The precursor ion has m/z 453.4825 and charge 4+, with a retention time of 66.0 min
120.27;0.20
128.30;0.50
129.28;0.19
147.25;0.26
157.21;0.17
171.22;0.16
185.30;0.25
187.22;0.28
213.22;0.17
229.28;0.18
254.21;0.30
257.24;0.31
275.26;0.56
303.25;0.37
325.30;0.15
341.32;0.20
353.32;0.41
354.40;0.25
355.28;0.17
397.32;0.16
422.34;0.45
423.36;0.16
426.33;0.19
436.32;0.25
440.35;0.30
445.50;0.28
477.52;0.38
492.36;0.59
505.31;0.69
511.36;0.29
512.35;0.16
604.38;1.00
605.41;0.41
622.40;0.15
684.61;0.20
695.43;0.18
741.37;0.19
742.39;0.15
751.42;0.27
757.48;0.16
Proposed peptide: RPVSADDVEM(+15.99)ALNHIK (0.55); alternatively RPVSSDDVEMAINHIK (0.45)
Measured neutral mass: 1809.901 Da
Labelled peaks for the leading candidate:
147.25 y1+
254.21 b2+
325.30 a3+
353.32 b3+
397.32 y3+
440.35 b4+
511.36 y4+ or b5+
695.43 y6+
741.37 b7+

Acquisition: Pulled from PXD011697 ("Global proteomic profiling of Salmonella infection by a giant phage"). The sample: organism: Salmonella enterica serovar Typhimurium; material: cells; medium: M9CA medium with glucose. Digestion of the proteins employed trypsin. The instrument used was Orbitrap Fusion Lumos. Fragments were measured at unit resolution, so match them within 0.5 m/z.